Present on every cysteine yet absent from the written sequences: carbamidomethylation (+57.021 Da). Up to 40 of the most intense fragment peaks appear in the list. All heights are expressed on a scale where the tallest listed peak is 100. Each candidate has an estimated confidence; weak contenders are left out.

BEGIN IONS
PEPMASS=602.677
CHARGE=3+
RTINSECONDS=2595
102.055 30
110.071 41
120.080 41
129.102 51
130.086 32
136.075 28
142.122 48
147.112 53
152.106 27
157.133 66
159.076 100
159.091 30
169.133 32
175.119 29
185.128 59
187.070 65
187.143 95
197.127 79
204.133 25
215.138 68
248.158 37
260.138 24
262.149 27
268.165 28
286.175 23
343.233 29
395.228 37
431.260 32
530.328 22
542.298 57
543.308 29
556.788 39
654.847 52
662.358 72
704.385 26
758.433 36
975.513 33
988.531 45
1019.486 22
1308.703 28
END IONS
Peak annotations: no ion series assigned
ID: no confident match

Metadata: The digest was prepared with trypsin. Recorded on Q Exactive HF-X.